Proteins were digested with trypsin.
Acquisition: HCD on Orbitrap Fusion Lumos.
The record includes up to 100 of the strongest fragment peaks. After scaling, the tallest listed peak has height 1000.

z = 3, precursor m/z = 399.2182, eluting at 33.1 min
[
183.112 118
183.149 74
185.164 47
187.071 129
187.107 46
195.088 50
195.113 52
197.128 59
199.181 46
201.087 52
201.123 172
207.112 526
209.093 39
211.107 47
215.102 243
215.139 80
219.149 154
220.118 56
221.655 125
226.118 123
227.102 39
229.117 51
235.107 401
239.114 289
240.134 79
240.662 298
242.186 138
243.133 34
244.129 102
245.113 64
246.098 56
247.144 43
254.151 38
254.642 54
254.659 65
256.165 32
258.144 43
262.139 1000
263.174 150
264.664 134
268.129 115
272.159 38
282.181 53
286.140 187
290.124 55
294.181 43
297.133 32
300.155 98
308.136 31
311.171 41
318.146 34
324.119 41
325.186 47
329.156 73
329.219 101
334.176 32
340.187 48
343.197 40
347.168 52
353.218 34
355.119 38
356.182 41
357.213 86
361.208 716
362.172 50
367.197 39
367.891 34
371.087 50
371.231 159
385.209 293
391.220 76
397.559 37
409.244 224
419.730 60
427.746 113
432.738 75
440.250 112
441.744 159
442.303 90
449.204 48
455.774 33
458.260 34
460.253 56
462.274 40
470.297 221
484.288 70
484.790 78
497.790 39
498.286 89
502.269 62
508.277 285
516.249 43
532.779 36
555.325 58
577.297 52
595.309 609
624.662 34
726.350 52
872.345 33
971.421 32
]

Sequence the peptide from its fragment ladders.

In neutral form, the 3+ precursor at m/z 399.2182 has a mass of 1194.633 Da.

y series, C-terminal residue first, counted from water plus a proton (19.018):
y2 262.139: +243.121 = a gap that could be D + K, or R + S
y3 361.208: +99.069 = V
y4 508.277: +147.069 = F
y5 595.309: +87.032 = S
y6 726.350: +131.041 = M
The gap from the last y ion to the whole peptide (MH+) is 469.29, which corresponds to a gap of unknown composition

b series (read from the N-terminus; start 1.007, a proton):
b2 242.186: +241.179 = a gap that could be K + L/I
b3 371.231: +129.045 = E
b4 470.297: +99.066 = V

These steps get as far as [gap 241.179]EVMSFV[gap 243.121], leaving the gaps open.

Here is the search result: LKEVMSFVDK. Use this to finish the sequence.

- LK: calculated 241.179, observed 241.179
- DK: calculated 243.122, observed 243.121
The peptide's calculated mass is 1194.632 Da.

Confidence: 99%
Fragment annotation: 242.186 is b2, 244.129 is y2-H2O, 245.113 is y2-NH3, 254.642 is y4 2+, 262.139 is y2, 318.146 is VMS internal, 334.176 is SFV internal, 343.197 is y3-H2O, 353.218 is b3-H2O, 357.213 is KEV internal, 361.208 is y3, 362.172 is FVD internal, 371.231 is b3, 442.303 is a4, 449.204 is SFVD internal, 470.297 is b4, 508.277 is y4, 532.779 is y9-H2O 2+, 577.297 is y5-H2O, 595.309 is y5, 726.350 is y6